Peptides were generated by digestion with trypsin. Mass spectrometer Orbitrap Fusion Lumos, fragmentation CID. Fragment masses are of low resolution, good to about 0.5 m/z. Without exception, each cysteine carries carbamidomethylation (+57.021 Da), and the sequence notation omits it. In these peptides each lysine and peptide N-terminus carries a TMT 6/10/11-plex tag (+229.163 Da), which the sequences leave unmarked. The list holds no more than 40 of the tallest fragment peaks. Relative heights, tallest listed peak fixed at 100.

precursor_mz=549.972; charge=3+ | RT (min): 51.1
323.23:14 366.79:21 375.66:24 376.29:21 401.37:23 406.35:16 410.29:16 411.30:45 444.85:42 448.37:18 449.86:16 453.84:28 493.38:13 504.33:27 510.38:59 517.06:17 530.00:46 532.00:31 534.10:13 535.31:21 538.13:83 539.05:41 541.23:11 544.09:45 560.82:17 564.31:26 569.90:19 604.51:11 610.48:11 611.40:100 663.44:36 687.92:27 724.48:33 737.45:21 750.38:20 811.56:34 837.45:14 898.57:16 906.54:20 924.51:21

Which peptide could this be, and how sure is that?
1) AFSQSSSLTVHVR, 99%

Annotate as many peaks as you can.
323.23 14 unknown
366.79 21 unknown
375.66 24 unknown
376.29 21 unknown
401.37 23 unknown
406.35 16 y7²⁺
410.29 16 b6-H2O²⁺
411.30 45 y3
444.85 42 unknown
448.37 18 b2
449.86 16 y8²⁺
453.84 28 b7-H2O²⁺
493.38 13 y9²⁺ or y4-NH3
504.33 27 unknown
510.38 59 y4
517.06 17 unknown
530.00 46 unknown
532.00 31 unknown
534.10 13 unknown
535.31 21 b3
538.13 83 unknown
539.05 41 unknown
541.23 11 unknown
544.09 45 precursor-H2O³⁺
560.82 17 b9-H2O²⁺
564.31 26 unknown
569.90 19 b9²⁺
604.51 11 unknown
610.48 11 b10-H2O²⁺
611.40 100 y5
663.44 36 b4
687.92 27 b11²⁺
724.48 33 y6
737.45 21 b12²⁺
750.38 20 b5
811.56 34 y7
837.45 14 b6
898.57 16 y8
906.54 20 b7-H2O
924.51 21 b7

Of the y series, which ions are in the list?
y3, y4, y5, y6, y7 and y8.

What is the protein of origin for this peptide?
Zinc finger protein OZF (ZNF146, Q15072), residues 220 to 232.